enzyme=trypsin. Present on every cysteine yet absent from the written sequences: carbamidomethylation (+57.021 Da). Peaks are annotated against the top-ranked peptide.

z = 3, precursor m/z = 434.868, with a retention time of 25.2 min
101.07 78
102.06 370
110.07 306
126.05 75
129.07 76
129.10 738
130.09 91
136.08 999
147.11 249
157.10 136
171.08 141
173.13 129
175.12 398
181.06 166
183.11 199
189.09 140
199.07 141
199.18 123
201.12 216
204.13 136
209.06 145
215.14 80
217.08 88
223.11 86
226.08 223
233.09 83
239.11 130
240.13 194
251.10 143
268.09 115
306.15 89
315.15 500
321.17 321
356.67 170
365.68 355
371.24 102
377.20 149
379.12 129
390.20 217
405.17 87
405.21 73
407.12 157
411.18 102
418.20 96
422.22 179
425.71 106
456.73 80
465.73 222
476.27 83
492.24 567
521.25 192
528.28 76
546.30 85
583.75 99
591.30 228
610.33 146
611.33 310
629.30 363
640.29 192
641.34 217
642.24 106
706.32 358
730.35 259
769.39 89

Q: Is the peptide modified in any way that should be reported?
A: No modifications to list.

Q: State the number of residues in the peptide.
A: The peptide has 11 residues.

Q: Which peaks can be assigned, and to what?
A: y(1)+ (175.12); y(3)+ (405.21); y(4)+ (492.24); y(5)+ (629.30); y(5)++ (315.15); y(6)+ (730.35); y(6)++ (365.68); y(7)++ (422.22); y(8)++ (465.73); y(5)-H2O++ (306.15); y(6)-H2O++ (356.67); y(8)-H2O++ (456.73); y(9)-H2O++ (521.25); b(2)-H2O+ (226.08); a(1)+ (102.06); imm(H) (110.07)

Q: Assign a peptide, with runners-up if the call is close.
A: ENESLTHSTER (99%)
Looks chimeric with: YDDVTEK (2+), giving y(1)+ (147.11); y(3)+ (377.20); y(4)+ (476.27); y(5)+ (591.30); y(6)+ (706.32)